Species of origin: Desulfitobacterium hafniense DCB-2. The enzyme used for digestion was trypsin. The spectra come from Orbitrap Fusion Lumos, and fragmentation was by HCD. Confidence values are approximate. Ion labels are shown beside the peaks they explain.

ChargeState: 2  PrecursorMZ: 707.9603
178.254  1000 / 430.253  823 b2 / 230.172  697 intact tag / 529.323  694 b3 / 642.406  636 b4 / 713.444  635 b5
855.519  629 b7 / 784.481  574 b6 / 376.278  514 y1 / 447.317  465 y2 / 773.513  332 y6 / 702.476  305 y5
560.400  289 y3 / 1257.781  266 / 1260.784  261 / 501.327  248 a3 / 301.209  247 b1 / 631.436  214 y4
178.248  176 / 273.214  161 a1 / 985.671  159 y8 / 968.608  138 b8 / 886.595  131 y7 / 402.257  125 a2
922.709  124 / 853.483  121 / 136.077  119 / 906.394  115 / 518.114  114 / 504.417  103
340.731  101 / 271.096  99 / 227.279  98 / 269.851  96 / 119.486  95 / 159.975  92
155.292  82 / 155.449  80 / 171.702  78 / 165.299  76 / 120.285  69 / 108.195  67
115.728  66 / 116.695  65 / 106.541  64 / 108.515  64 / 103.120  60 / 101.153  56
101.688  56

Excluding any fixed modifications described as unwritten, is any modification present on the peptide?
Yes. Modification list: a TMT 6/10/11-plex tag on the N-terminus and a TMT 6/10/11-plex tag on K10.

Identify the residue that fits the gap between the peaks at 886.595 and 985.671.
A residue mass of 99.068, that of valine (V), matches the observed gap of 99.076.

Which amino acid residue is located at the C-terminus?
Lysine [K].

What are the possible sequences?
[+229.1629]-AEVLAAAIAK[+229.1629]
Assignment confidence: 0.99

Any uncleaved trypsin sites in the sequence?
The peptide contains none.